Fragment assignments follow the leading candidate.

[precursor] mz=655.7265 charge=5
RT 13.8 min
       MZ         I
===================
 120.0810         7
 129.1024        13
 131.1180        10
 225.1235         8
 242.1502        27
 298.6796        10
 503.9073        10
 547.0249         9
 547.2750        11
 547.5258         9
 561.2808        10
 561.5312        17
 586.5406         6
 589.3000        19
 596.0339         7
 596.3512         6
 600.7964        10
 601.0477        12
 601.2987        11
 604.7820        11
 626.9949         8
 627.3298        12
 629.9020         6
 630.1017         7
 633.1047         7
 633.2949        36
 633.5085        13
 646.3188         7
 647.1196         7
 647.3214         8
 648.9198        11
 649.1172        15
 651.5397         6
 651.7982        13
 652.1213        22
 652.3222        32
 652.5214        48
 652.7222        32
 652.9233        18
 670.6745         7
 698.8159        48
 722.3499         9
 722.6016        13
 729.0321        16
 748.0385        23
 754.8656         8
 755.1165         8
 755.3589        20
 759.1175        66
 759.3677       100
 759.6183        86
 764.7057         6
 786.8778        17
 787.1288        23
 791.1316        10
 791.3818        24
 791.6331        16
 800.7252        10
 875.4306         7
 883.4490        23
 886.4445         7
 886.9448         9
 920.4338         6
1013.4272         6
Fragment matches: 698.8159 is y12(2+), 652.5214 is precursor-NH3(5+) isotope, 633.2949 is y11(2+), 652.7222 is precursor-NH3(5+) 2nd isotope, 652.3222 is precursor-NH3(5+), 242.1502 is b2, 748.0385 is y20(3+), 883.4490 is b16(2+), 652.1213 is precursor-H2O(5+), 755.3589 is y13(2+), 589.3000 is b16(3+), 652.9233 is precursor-NH3(5+) 3rd isotope, 729.0321 is y19(3+), 627.3298 is b17(3+) isotope, 604.7820 is y10(2+), 503.9073 is y13(3+), 800.7252 is y22(3+), 225.1235 is b2-NH3, 626.9949 is b17(3+), 120.0810 is Imm-F, 670.6745 is b18(3+), 875.4306 is b7, 633.1047 is y28(5+)
Assignment: IQFKQDDGTGPEKIAHIMGPPDRC(+57.02)EHAAR (fairly confident)
Modified residues: carbamidomethylation on C24
Molecular formula: C139H220N44O44S2
Calculated mass: 3273.5771 Da
Error: +5.8 ppm
Matched intensity: 41%
Bonds covered: 9 of 28
Source protein: Far upstream element-binding protein 2 (KHSRP, Q92945)
Protein positions: 356-384
Organism: Homo sapiens
Precursor neutral mass: 3273.596 Da

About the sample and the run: In terms of species, the sample is from Homo sapiens. The sample: clinical group: histologically normal; time: fetal; material: ovary; extract: basic reversed-phase peptide fractionation; method: basic reversed-phase fractionation, LTQ Orbitrap Velos; fraction: 23. Proteins were proteolysed with trypsin. Fragmentation method: HCD.